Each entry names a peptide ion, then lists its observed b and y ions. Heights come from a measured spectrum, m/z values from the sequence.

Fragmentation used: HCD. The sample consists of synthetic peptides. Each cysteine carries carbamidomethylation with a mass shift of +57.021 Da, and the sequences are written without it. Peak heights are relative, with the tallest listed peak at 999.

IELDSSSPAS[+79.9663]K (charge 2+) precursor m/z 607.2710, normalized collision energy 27
- [147.11, 30] [y1]
- [243.13, 999] [b2]
- [314.11, 20] [y2]
- [356.22, 100] [b3]
- [471.24, 90] [b4]
- [482.20, 120] [y4]
- [486.21, 30] [y9 2+]
- [558.28, 360] [b5]
- [569.23, 80] [y5]
- [645.31, 150] [b6]
- [656.27, 60] [y6]
- [743.30, 170] [y7]
- [858.32, 280] [y8]
- [971.41, 529] [y9]
- [1100.45, 90] [y10]

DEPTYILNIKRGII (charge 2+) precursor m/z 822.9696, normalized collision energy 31
- [245.08, 120] [b2]
- [342.13, 30] [b3]
- [443.18, 70] [b4]
- [458.31, 90] [y4]
- [463.81, 10] [y8 2+]
- [520.35, 30] [y9 2+]
- [586.40, 110] [y5]
- [601.88, 110] [y10 2+]
- [606.24, 80] [b5]
- [652.41, 50] [y11 2+]
- [672.37, 30] [b11 2+]
- [699.49, 60] [y6]
- [700.93, 999] [y12 2+]
- [719.32, 80] [b6]
- [757.42, 30] [b13 2+]
- [765.46, 100] [y13 2+]
- [813.53, 300] [y7]
- [832.41, 20] [b7]
- [926.61, 480] [y8]
- [1039.70, 300] [y9]
- [1059.54, 20] [b9]
- [1202.76, 150] [y10]
- [1303.81, 80] [y11]
- [1400.86, 90] [y12]

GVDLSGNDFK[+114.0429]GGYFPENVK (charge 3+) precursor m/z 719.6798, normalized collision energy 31
- [147.11, 90] [y1]
- [157.10, 380] [b2]
- [246.18, 60] [y2]
- [272.12, 729] [b3]
- [293.66, 40] [y5 2+]
- [360.22, 130] [y3]
- [367.20, 30] [y6 2+]
- [385.21, 60] [b4]
- [472.24, 60] [b5]
- [489.27, 50] [y4]
- [586.32, 999] [y5]
- [626.82, 120] [y10 2+]
- [700.35, 70] [y11 2+]
- [733.39, 340] [y6]
- [757.87, 40] [y12 2+]
- [786.36, 40] [b14 2+]
- [814.89, 40] [y13 2+]
- [834.89, 20] [b15 2+]
- [843.40, 100] [y14 2+]
- [886.92, 250] [y15 2+]
- [896.45, 110] [y7]
- [905.40, 30] [b9]
- [943.46, 70] [y16 2+]
- [953.47, 160] [y8]
- [1000.97, 90] [y17 2+]
- [1010.49, 779] [y9]
- [1147.54, 10] [b10]
- [1252.63, 120] [y10]
- [1399.70, 40] [y11]
- [1514.73, 20] [y12]

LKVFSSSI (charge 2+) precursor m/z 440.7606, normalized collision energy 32
- [132.10, 999] [y1]
- [219.13, 799] [y2]
- [242.19, 350] [b2]
- [306.17, 70] [y3]
- [341.25, 250] [b3]
- [384.22, 30] [y7 2+]
- [393.20, 40] [y4]
- [488.32, 100] [b4]
- [575.36, 80] [b5]
- [662.39, 80] [b6]
- [749.42, 190] [b7]
- [767.43, 230] [y7]

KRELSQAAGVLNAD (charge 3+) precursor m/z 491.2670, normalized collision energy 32
- [134.04, 420] [y1]
- [205.08, 290] [y2]
- [319.12, 30] [y3]
- [371.71, 20] [b6 2+]
- [407.23, 60] [b7 2+]
- [442.75, 80] [b8 2+]
- [471.26, 500] [b9 2+]
- [520.80, 999] [b10 2+]
- [527.33, 40] [b4]
- [577.34, 290] [b11 2+]
- [614.36, 20] [b5]
- [634.36, 210] [b12 2+]
- [669.88, 30] [b13 2+]
- [742.42, 40] [b6]
- [813.46, 50] [b7]
- [884.49, 60] [b8]
- [941.52, 180] [b9]
- [1040.58, 120] [b10]
- [1153.67, 20] [b11]